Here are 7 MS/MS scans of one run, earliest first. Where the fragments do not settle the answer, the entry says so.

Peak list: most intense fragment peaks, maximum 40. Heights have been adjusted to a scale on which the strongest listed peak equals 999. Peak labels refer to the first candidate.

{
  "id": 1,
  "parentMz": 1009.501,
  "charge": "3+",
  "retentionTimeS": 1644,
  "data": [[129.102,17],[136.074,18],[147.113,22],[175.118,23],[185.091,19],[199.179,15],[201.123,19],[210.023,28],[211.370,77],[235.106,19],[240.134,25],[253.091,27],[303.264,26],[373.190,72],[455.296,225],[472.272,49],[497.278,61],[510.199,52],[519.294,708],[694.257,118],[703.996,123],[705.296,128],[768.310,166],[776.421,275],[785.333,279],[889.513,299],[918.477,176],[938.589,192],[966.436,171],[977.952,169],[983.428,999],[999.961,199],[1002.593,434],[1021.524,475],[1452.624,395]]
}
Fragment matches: y1 at 147.11 | y4 at 519.29 | y7 at 776.42 | y8 at 889.51 | y9 at 1002.59 | y19++ at 1021.52 | b2 at 185.09 | b8 at 785.33 | b10 at 983.43 | y1-H2O at 129.10 | y4-CH4SO at 455.30 | y9-CH4SO at 938.59 | b8-NH3 at 768.31 | TV internal at 201.12 | PAA internal at 240.13 | PM(ox)K internal at 373.19
Ranked matches: {"SPTPSSNNPTPAANNNEETVILSAVPM(ox)KK picked at isotope +2": "80%"}

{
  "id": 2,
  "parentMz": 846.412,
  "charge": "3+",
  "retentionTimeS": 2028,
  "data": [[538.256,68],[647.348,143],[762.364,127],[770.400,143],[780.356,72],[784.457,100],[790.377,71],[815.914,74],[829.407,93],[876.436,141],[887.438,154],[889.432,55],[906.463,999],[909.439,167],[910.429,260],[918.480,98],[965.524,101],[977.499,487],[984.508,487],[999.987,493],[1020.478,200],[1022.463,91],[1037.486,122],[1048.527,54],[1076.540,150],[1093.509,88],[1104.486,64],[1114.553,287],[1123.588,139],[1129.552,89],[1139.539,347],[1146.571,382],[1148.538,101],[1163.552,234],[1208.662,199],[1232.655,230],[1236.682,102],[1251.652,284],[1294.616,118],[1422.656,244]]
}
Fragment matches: y8 at 906.46 | y10 at 1114.55 | y19++ at 999.99 | b5 at 538.26 | b10 at 977.50 | b11 at 1048.53 | b12 at 1163.55 | b13 at 1294.62 | b14 at 1422.66 | b15++ at 780.36 | y8-NH3 at 889.43 | b21-H2O++ at 1093.51
Ranked matches: {"EATVHPASALADMQHAPFEISTGR picked at isotope +1": "90%"}
Elemental formula: C109H170N32O36S | Calculated mass: 2535.2176 Da | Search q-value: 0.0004 | From protein: Uncharacterized protein (PPAR00522_LOCUS9588, A0A7S0UW67)

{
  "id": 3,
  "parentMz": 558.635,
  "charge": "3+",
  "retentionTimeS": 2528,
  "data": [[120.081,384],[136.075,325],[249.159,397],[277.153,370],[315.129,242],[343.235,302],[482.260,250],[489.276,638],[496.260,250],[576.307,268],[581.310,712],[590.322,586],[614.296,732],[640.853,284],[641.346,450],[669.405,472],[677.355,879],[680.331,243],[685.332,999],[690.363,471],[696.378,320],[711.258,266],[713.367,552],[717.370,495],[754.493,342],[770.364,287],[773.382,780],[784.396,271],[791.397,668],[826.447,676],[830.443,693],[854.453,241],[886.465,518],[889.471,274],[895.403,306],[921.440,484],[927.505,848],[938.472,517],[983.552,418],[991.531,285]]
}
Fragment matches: y5 at 576.31 | y6 at 713.37 | y7 at 826.45 | b2 at 277.15 | y8-NH3 at 938.47 | a2 at 249.16 | imm. Y at 136.08
Ranked matches: {"YILNRGEIHNIDSK picked at isotope +2": "45%"}

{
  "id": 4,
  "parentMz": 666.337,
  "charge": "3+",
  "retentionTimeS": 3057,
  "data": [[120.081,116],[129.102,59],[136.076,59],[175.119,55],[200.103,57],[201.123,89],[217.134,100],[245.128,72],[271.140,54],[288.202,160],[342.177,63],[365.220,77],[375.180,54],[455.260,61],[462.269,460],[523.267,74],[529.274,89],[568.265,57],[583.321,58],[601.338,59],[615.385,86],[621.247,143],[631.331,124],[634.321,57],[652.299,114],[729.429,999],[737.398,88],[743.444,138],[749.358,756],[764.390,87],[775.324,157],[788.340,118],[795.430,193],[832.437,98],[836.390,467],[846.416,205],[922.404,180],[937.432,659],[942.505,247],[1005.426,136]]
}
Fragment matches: y3 at 365.22 | y4 at 462.27 | y7 at 729.43 | b5 at 621.25 | b7 at 775.32 | b8 at 922.40 | y1-H2O at 129.10 | y12-NH3++ at 631.33 | b9-H2O at 1005.43 | PGIPAF internal at 583.32 | imm. F at 120.08
Ranked matches: {"DDFKDPGFTPFPGIPAFK picked at isotope +1": "90%"}
Elemental formula: C97H134N20O26 | Calculated mass: 1994.9778 Da | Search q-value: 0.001 | From protein: Cytosol aminopeptidase domain-containing protein (PPAR00522_LOCUS12525, A0A7S0V3D5)

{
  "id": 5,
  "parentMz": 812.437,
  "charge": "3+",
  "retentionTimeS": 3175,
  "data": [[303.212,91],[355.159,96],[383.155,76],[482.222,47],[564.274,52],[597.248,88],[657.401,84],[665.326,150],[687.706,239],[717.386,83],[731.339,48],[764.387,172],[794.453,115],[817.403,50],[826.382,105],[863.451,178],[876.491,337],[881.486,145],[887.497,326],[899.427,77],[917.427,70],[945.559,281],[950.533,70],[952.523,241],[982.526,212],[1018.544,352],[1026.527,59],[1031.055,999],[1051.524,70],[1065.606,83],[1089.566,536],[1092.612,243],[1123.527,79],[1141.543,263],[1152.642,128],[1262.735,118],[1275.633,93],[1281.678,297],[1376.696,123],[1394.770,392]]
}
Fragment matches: y6 at 657.40 | y7 at 794.45 | y8 at 881.49 | y9 at 952.52 | y10 at 1065.61 | y11 at 1152.64 | y12 at 1281.68 | y13 at 1394.77 | y16++ at 876.49 | y18++ at 982.53 | y19++ at 1031.06 | y19+++ at 687.71
Ranked matches: {"IVC(cam)PPDPFLLESLASHGVVVQR picked at isotope +2": "90%"}
Elemental formula: C110H177N29O31S | Calculated mass: 2432.2886 Da | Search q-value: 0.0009 | From protein: AAA+ ATPase domain-containing protein (PPAR00522_LOCUS18300, A0A7S0VCJ1)

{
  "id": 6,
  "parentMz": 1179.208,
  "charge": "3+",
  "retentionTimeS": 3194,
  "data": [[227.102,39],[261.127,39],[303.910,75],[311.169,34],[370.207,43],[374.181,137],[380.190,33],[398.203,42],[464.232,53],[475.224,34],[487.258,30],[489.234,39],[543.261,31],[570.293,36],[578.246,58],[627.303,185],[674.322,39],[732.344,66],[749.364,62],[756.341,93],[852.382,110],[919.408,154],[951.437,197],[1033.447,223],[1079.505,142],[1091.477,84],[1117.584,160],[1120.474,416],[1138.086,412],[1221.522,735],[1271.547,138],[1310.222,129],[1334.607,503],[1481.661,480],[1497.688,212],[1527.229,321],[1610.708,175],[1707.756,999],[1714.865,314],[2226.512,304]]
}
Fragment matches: y4 at 464.23 | y5 at 627.30 | y6 at 756.34 | y7 at 919.41 | y8 at 1033.45 | y9 at 1120.47 | y10 at 1221.52 | y11 at 1334.61 | y12 at 1481.66 | y13 at 1610.71 | y14 at 1707.76 | b2 at 261.13 | b4 at 489.23 | b7 at 852.38 | b8 at 951.44 | b9 at 1079.51 | y12-H2O++ at 732.34 | PE internal at 227.10 | PNV internal at 311.17 | SPNV internal at 398.20
Ranked matches: {"M(ox)LLDSFEVQSPNVSYTPEFITSNYEYDTTK picked at isotope +1": "90%", "M(ox)LLDSFEVQSPN(deam)VSYTPEFITSNYEYDTTK": "10%"}
The 1 Da shift has two readings: isotope or deamidation.
Elemental formula: C158H232N34O56S | Calculated mass: 3533.6072 Da | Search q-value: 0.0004 | From protein: inositol-3-phosphate synthase (PPAR00522_LOCUS19933, A0A7S0VHK9)

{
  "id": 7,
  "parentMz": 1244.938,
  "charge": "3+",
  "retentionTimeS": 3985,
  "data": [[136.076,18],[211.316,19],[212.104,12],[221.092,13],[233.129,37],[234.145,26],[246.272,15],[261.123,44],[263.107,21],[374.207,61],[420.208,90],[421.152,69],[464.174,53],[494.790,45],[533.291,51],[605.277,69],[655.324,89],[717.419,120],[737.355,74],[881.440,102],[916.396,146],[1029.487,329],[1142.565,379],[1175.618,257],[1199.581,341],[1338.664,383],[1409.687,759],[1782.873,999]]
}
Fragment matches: y2 at 234.15 | y4 at 420.21 | y5 at 533.29 | y7 at 717.42 | y11 at 1175.62 | y12 at 1338.66 | b5 at 655.32 | b7 at 916.40 | b8 at 1029.49 | b9 at 1142.57 | b10 at 1199.58 | b13-NH3++ at 737.36 | GY internal at 221.09 | PY-CO internal at 233.13 | PY internal at 261.12 | PYL internal at 374.21 | C(cam)PY internal at 421.15 | imm. Y at 136.08
Ranked matches: {"EIHQFC(cam)TLLGYGADAIC(cam)PYLAYESLEALIADSK picked at isotope +1": "90%"}
Elemental formula: C168H255N39O53S2 | Calculated mass: 3730.7899 Da | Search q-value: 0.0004

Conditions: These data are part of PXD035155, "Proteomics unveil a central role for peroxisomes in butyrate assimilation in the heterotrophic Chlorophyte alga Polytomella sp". The sample comes from Polytomella sp. SAG 198.80. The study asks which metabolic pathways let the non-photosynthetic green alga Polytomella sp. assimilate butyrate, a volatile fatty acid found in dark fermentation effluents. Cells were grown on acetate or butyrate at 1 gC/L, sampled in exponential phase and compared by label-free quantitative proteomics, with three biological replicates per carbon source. Experimental condition: strain: SAG 198.80; material: cells; medium: HBP medium with butyrate (1 gC/L); time: exponential growth phase. Proteins were cut into peptides with trypsin. The data come from Q Exactive HF.